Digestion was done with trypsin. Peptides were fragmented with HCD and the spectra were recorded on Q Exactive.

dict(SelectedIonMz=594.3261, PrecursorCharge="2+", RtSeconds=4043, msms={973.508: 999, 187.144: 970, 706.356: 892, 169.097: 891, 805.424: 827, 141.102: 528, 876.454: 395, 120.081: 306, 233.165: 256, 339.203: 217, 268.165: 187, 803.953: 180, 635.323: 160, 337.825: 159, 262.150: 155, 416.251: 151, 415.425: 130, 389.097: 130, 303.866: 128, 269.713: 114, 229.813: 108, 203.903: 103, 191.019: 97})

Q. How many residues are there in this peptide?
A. 11 amino acid residues.

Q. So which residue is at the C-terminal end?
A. It is arginine (R).

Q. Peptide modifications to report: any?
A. None to report.

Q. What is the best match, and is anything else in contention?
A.
  TLPAVAMLESR | confident, 99%

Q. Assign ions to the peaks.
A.
141.102 → PA-CO internal
169.097 → PA internal
187.144 → a2
262.150 → y2
268.165 → PAV internal
339.203 → PAVA internal
635.323 → y5
706.356 → y6
805.424 → y7
876.454 → y8
973.508 → y9

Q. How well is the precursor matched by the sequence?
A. The deviation from the calculated m/z of 594.3263 is -0.3 ppm.

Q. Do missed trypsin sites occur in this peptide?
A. Count: 0.

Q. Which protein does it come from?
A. Phosphoglycerate kinase (pgk, A0A2K8U436), residues 380 to 390.